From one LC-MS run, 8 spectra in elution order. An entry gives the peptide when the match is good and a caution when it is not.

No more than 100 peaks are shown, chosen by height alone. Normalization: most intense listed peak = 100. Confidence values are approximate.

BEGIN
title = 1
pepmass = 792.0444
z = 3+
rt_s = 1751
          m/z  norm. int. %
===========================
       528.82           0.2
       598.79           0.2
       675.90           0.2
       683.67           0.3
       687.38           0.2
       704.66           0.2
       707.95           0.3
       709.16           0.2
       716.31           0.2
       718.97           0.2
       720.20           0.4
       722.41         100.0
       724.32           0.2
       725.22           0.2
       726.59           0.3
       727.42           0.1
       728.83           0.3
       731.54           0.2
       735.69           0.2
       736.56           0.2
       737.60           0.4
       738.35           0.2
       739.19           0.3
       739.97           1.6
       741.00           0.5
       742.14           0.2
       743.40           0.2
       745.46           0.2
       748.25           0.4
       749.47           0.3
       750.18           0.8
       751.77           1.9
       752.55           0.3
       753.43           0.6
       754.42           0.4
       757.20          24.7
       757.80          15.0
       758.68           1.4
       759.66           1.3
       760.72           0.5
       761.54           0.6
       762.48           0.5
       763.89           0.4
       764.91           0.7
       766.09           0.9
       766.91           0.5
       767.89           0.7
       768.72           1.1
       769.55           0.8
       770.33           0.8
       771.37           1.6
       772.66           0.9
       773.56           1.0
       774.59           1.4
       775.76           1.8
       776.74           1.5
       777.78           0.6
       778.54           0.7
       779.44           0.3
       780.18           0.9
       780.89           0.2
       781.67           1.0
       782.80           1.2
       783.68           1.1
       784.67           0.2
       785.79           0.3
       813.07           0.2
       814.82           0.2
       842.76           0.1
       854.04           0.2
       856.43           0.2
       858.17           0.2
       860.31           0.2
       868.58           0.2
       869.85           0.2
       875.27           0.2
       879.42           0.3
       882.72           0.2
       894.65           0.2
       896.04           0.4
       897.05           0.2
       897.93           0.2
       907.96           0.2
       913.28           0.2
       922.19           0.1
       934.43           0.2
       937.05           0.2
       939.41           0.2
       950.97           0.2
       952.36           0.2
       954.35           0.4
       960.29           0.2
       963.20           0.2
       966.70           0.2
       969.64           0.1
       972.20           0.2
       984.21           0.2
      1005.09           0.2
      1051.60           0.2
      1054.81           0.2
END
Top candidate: HEVQLDM[Oxidation]EPQGC[Carbamidomethyl]LVAEVTFR 0.60
Peaks accounted for:
y6	722.41

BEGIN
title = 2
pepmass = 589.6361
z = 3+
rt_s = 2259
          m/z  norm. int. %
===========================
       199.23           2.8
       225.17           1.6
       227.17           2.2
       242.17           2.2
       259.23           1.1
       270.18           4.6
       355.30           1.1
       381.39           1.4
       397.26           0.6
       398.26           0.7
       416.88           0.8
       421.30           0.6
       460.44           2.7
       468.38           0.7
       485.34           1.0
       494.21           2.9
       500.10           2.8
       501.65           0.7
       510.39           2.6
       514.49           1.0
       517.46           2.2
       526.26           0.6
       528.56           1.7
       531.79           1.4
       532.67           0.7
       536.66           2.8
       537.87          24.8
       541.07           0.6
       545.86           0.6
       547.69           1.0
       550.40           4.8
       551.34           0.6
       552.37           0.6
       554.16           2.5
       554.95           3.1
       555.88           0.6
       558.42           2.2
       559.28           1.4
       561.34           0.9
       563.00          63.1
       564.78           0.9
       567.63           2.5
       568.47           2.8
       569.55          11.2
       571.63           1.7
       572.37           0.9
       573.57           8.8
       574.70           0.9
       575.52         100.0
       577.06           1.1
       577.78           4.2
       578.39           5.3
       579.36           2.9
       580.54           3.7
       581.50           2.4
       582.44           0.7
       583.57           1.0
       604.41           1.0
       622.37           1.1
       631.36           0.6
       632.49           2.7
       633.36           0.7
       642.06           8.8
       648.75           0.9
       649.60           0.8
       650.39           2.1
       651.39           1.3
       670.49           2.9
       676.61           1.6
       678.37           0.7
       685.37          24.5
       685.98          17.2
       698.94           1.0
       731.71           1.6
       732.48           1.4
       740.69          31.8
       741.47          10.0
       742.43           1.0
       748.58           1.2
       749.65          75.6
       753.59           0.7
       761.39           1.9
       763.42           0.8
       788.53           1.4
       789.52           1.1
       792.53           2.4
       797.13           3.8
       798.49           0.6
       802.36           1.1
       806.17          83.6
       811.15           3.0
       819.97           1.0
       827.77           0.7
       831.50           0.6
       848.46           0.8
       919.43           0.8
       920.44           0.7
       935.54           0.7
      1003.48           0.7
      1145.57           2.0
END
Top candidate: QRLSLTYPDAHYFR 0.90
Protein: Sphingomyelin phosphodiesterase 2 (Smpd2, O70572)
Location: 61-74
Order not fixed by the main ion series: Q1-L3, S4-D9, H11-F13
Peaks accounted for:
b9^2	537.87
b10^2	573.57
y10^2 or b11^2	642.06
y11^2	685.37
b13^2	797.13
b10	1145.57

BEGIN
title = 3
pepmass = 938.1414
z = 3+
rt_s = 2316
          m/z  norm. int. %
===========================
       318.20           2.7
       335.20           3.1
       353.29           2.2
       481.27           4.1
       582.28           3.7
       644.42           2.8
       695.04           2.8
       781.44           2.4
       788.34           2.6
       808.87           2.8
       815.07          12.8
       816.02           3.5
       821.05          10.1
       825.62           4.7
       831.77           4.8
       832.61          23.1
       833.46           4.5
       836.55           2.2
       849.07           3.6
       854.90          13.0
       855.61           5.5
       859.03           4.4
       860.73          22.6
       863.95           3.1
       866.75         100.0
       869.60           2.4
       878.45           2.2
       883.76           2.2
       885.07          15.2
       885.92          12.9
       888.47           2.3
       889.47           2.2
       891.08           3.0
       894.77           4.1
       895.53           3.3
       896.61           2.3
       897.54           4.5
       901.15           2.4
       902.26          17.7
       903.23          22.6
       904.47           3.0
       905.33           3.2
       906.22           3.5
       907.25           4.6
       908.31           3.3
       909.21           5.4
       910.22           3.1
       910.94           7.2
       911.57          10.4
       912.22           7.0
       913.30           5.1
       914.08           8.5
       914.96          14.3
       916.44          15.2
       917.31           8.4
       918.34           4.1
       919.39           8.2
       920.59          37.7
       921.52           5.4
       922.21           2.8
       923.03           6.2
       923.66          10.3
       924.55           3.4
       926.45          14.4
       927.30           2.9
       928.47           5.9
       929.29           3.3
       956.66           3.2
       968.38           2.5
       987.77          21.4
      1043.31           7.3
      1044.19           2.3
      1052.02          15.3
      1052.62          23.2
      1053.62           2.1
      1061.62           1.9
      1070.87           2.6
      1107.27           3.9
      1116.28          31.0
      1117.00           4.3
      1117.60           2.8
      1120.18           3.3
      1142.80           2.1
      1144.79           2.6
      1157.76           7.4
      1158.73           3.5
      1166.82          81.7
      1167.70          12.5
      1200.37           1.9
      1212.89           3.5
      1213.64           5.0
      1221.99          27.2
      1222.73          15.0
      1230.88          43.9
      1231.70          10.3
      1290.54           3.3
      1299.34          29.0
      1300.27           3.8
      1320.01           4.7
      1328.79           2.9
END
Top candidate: SQHQTKEEQSQITSQVTGQIGWRR 0.99
Protein: AP-2 complex subunit mu (Ap2m1, P84091)
Location: 140-163
Order not fixed by the main ion series: S1-Q2, S10-I12, T13-V16, T17-R24
Peaks accounted for:
b3	353.29
b4	481.27
b5	582.28
y12^2	695.04
y21^3	821.05
y15^2	859.03
y22^3	866.75
b16-H2O^2	911.57
y16-H2O^2	914.08
b16^2	920.59
y16^2	923.03
b8	968.38
y17^2	987.77
y18^2	1052.02
y19^2	1116.28
y20^2	1166.82
y21^2	1230.88
y22^2	1299.34

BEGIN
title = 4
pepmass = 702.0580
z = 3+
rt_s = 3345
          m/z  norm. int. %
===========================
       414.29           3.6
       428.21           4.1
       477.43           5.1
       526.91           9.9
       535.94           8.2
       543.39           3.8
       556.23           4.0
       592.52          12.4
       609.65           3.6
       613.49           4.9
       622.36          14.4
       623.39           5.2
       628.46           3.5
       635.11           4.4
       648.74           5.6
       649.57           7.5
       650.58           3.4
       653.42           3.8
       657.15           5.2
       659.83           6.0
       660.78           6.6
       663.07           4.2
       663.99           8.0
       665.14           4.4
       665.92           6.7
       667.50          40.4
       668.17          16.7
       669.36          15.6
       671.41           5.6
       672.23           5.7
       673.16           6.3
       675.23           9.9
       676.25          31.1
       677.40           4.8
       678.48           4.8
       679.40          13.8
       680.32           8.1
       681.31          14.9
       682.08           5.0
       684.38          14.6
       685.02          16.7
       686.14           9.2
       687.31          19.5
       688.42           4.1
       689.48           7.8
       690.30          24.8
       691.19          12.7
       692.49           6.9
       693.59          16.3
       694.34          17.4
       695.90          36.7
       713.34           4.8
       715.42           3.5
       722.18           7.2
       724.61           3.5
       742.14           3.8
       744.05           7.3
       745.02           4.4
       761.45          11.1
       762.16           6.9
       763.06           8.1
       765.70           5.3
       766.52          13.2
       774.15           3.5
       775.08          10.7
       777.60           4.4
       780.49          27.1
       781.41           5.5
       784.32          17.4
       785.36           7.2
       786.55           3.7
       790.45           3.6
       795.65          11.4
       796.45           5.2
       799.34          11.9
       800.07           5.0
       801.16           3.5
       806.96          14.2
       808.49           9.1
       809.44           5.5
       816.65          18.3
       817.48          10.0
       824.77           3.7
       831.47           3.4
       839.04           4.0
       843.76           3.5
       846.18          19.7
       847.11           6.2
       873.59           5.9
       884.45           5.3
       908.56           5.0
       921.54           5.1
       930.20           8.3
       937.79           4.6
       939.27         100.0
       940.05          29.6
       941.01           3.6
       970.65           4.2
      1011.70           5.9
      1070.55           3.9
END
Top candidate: VKWTFLSGDREVEVLVAR 0.95
Protein: Brevican core protein (Bcan, Q61361)
Location: 76-93
Order not fixed by the main ion series: V1-K2, F5-D9, R10-R18
Peaks accounted for:
b3	414.29
y9^2	535.94
precursor-H2O^3	695.90
y14^2	795.65
y15^2	846.18
b16^2 or y16-H2O^2	930.20
y16^2	939.27
y9	1070.55

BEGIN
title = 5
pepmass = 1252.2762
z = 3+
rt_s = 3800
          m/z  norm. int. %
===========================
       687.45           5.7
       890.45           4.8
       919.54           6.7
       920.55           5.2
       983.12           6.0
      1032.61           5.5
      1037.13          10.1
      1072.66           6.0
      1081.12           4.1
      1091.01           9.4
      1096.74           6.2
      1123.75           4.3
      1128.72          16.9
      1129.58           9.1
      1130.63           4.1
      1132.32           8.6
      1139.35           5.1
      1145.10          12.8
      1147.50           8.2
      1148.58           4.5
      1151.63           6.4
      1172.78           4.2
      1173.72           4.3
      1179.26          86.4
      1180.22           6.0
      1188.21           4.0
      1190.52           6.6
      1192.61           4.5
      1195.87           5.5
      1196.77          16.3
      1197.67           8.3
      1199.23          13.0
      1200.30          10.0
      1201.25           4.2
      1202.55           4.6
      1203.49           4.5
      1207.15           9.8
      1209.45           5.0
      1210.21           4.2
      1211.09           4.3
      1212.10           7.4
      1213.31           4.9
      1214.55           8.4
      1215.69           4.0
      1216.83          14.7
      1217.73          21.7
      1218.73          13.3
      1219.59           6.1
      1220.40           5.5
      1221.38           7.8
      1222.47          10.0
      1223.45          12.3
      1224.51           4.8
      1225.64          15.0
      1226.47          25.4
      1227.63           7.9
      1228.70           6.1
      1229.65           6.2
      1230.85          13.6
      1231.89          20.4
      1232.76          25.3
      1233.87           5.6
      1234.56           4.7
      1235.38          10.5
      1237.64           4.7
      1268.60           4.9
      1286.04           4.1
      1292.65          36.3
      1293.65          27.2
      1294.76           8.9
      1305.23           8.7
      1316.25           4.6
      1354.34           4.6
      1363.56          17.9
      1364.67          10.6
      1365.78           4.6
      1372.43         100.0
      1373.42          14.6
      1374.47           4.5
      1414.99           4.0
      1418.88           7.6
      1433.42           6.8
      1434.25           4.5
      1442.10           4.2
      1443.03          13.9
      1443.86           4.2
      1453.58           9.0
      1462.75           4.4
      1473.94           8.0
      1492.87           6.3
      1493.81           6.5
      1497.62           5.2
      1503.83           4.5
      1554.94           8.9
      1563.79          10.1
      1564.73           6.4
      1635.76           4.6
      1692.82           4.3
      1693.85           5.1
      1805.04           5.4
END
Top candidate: TSDSKEEIKEPESFNAAAQEAEAPYISIAC[Carbamidomethyl]DLIK 0.90
Protein: Reticulon-4 (Rtn4, Q99P72)
Location: 648-681
Order not fixed by the main ion series: T1-I8, K9-E10, P11-Q19, P24-Y25, S27-K34
Peaks accounted for:
b8	890.45
y8	919.54
y9	1032.61
b21^2	1132.32
b10	1147.50
b10 isotope	1148.58
b22^2	1196.77
b23-NH3^2 or b23-H2O^2	1223.45
b11-H2O	1226.47
b11-H2O isotope	1227.63
b23^2	1231.89
y11	1292.65
y11 isotope	1293.65
y12	1363.56
y12 isotope	1364.67
b27-NH3^2 or b27-H2O^2	1453.58
y14	1563.79
y14 isotope	1564.73
y15	1692.82

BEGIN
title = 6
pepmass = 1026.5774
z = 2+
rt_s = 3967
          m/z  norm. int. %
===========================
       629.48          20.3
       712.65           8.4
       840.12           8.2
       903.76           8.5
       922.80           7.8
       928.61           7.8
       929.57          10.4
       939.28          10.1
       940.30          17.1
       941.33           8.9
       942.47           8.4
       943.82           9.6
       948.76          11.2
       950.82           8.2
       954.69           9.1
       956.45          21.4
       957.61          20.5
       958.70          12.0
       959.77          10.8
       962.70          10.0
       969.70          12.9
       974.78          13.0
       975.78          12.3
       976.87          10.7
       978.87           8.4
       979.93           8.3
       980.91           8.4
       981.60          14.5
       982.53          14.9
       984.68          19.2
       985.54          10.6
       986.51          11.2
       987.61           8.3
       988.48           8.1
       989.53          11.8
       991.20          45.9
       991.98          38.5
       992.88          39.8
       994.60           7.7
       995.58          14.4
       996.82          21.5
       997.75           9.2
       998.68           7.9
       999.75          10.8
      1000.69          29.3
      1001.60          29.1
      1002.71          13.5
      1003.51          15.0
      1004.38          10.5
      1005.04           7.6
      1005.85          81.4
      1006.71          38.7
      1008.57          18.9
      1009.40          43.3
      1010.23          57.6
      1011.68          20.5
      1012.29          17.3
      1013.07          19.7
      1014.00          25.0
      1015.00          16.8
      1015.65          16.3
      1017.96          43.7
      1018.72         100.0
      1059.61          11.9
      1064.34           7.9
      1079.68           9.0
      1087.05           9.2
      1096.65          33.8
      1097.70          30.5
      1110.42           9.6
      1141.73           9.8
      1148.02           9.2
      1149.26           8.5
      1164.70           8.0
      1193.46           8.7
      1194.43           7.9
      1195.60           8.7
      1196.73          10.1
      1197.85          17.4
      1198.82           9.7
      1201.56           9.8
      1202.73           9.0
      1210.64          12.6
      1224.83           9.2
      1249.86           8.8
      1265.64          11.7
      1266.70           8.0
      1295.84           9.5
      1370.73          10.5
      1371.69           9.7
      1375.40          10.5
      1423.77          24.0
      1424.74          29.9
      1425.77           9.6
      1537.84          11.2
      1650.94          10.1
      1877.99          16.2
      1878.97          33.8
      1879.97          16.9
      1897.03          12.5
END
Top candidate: RWLLLC[Carbamidomethyl]NPGLAEIIVER 0.99
Protein: Glycogen phosphorylase, brain form (Pygb, Q8CI94)
Location: 491-507
Order not fixed by the main ion series: W2-L5, L10-E12, I13-E16
Peaks accounted for:
y5	629.48
a7	928.61
y16^2	948.76
b7	956.45
y9-H2O	981.60
y9-NH3	982.53
y9	999.75
precursor-H2O^2	1017.96
y10	1096.65
b9	1110.42
y11	1210.64
y12	1370.73
y12 isotope	1371.69
b12	1423.77
b16	1877.99

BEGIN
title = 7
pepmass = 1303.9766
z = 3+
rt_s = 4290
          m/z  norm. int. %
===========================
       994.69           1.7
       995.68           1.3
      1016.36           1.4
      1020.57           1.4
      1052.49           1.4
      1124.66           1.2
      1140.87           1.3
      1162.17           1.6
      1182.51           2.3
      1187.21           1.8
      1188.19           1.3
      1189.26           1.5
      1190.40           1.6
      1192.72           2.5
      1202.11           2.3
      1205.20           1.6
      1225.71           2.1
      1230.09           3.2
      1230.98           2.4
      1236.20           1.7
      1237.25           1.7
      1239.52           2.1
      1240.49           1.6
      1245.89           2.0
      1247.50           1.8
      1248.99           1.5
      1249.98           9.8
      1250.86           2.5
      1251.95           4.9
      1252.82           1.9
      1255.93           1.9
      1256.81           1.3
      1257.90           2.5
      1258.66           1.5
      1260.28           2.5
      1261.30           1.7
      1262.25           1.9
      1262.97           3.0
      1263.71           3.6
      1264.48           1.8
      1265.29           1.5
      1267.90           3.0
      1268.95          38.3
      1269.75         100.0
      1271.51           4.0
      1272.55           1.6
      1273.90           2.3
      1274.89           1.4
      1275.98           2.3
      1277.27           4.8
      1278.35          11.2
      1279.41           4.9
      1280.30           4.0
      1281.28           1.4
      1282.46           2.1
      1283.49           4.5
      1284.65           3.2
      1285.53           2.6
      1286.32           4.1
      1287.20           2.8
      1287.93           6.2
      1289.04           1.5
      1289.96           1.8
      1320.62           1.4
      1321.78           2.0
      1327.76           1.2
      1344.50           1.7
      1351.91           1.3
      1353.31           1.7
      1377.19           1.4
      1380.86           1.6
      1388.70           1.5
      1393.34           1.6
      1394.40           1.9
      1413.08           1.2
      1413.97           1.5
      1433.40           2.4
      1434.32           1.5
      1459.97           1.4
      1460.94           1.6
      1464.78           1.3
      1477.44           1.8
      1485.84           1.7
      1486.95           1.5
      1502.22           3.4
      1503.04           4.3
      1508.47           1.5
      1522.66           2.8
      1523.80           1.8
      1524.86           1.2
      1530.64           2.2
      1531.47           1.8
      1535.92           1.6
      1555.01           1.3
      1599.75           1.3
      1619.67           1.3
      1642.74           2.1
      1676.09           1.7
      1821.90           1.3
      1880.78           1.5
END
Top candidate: KIELAVFHDAPIGYDDFVANC[Carbamidomethyl]TIQFEELLQNGSR 0.90
Protein: Protein kinase C epsilon type (Prkce, P16054)
Location: 78-111
Order not fixed by the main ion series: K1-G13, Y14-Q24, E26-R34
Peaks accounted for:
y10	1192.72
y21^2	1260.28
b25^2	1433.40

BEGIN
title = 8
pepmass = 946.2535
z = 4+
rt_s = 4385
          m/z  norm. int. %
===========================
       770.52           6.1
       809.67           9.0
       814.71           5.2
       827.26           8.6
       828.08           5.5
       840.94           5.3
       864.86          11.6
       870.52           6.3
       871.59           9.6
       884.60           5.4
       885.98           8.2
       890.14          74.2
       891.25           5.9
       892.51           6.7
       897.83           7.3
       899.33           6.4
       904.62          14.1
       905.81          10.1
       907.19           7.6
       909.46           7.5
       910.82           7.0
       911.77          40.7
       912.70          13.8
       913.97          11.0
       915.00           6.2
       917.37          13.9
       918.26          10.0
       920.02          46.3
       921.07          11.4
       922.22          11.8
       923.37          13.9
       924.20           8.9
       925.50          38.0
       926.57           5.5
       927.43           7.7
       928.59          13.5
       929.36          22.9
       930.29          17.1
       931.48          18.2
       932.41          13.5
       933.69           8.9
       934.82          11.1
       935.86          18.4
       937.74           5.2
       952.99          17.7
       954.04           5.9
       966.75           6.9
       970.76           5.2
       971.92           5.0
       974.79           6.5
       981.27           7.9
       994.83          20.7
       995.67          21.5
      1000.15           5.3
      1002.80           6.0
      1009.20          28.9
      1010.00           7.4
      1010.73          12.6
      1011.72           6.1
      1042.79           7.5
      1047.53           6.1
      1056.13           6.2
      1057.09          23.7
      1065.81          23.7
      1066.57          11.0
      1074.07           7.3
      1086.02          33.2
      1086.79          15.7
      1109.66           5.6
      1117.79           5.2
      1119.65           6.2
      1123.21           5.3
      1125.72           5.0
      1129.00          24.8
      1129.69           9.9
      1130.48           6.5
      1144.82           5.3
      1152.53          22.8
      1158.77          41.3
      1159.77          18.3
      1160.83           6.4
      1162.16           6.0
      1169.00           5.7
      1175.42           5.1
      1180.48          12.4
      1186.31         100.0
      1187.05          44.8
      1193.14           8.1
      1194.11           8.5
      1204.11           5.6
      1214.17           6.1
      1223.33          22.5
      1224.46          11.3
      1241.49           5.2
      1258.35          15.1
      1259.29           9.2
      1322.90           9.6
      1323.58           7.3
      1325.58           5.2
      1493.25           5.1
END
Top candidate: IITAESGKPLKEAQGEILYSALFLEWFSEEARR 0.98
Protein: Succinate-semialdehyde dehydrogenase, mitochondrial (Aldh5a1, Q8BWF0)
Location: 129-161
Order not fixed by the main ion series: A4-E5, S6-L10, K11-E12, A13-Q14, G15-I17, L18-R33
Peaks accounted for:
y16^2	1009.20
b10	1010.73
b10 isotope	1011.72
y28^3	1086.02
y30^3	1152.53
y19^2	1158.77
y31^3	1186.31
y21^2	1258.35
y22^2 or y10	1322.90

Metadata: The sample was prepared from Mus musculus. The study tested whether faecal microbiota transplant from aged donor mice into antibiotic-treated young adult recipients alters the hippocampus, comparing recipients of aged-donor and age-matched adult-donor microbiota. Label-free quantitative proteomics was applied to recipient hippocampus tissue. Protein digestion was performed with trypsin. Acquired on Orbitrap Fusion ETD with CID. Fragment m/z values are accurate only to about 0.5.